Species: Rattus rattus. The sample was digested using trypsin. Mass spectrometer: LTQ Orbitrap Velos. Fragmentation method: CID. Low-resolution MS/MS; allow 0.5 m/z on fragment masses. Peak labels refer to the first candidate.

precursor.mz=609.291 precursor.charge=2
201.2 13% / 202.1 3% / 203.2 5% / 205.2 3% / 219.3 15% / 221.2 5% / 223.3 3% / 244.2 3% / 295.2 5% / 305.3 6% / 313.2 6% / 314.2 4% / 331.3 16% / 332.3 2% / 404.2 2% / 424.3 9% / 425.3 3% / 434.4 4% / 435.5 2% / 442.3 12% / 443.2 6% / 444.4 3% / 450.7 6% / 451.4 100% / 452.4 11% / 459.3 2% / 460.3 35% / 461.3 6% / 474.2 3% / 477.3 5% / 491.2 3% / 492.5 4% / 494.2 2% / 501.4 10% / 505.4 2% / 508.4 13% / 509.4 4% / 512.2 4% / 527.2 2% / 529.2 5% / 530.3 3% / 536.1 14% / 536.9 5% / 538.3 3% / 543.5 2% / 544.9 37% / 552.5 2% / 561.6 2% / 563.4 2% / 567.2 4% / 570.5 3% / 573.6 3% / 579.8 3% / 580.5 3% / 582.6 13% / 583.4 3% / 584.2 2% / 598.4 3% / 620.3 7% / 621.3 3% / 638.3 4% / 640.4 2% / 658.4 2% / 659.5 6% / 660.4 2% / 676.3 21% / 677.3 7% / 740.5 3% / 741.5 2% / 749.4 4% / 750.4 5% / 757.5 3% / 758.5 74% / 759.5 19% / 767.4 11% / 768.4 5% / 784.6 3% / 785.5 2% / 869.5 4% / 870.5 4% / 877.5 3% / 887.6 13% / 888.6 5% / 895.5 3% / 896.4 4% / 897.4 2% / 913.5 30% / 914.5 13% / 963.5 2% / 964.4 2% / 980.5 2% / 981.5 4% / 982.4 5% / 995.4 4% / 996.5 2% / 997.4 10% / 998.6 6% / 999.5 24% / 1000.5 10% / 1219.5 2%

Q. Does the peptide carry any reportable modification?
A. Yes, report acetylation on the N-terminus, carbamidomethylation on C5 and an iTRAQ 8-plex tag on K7.

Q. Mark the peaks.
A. 451.4: y1, 598.4: y2, 758.5: y3, 887.6: y4, 501.4: y5(2+), 544.9: y6(2+), 331.3: b3, 460.3: b4, 620.3: b5, 767.4: b6, 434.4: y1-17, 580.5: y2-18, 740.5: y3-18, 869.5: y4-18, 870.5: y4-17, 313.2: b3-18, 442.3: b4-18, 749.4: b6-18, 750.4: b6-17, 452.4: y1+i, 461.3: b4+i, 621.3: b5+i, 759.5: y3+i, 768.4: b6+i, 888.6: y4+i

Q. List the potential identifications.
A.
- [+42.0106]-SSNEC[+57.0215]FK[+304.2054] [99%]